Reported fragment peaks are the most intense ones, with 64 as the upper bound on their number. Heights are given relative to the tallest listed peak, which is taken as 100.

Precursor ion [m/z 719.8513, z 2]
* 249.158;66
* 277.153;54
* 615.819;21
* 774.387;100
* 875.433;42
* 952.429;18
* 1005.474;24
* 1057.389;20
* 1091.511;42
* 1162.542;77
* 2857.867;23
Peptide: YLASETPNAYGPR, probability 0.90
Modifications: none
Chemical formula: C64H95N17O21
Calculated monoisotopic mass: 1437.6888 Da
Precursor mass error: -0.6 ppm
Bonds covered: 4 of 12
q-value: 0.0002
Fragment ions: y7 at 774.39 | y11 at 1162.54 | a2 at 249.16 | b2 at 277.15 | y8 at 875.43 | y10 at 1091.51

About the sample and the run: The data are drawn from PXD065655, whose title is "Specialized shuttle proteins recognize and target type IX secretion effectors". organism=Flavobacterium johnsoniae. Experimental condition: strain: CJ1827 (streptomycin-resistant derivative of ATCC 17061); material: cell lysate; medium: Casitone Yeast Extract (CYE); extract: anti-GFP co-immunoprecipitation after DSSO cross-linking. Proteolytic enzyme: trypsin. Tandem mass spectra were obtained on Q Exactive Plus. Peaks come from MaxQuant's processed lists, in which most multiply charged fragments are given as 1+.